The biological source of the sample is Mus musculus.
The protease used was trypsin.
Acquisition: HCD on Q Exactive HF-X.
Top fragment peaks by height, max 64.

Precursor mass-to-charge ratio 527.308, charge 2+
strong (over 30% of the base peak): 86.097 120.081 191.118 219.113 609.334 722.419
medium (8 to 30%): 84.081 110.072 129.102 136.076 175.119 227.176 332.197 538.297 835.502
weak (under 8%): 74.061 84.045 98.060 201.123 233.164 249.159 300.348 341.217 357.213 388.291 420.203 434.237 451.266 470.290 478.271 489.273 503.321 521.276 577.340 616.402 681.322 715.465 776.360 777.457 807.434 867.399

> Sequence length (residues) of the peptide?
The peptide is 9 residues long.

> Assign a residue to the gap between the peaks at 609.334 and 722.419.
gap=113.085; residue=leucine or isoleucine (L/I); residue mass=113.084

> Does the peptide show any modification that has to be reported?
None.

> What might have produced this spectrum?
AFLLASYLR (prob. 0.99)

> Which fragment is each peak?
Imm-L/I 86.097, Imm-F 120.081, Imm-Y 136.076, y1 175.119, a2 191.118, b2 219.113, internal-LL 227.176, b3 332.197, y3-NH3 434.237, y3 451.266, y4-NH3 521.276, y4 538.297, y5 609.334, y6 722.419, y7 835.502

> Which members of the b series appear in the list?
b2 and b3.

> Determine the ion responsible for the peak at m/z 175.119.
At m/z 175.119 the ion is y1, which denotes the last residue (R), charge 1+.

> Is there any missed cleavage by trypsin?
Zero.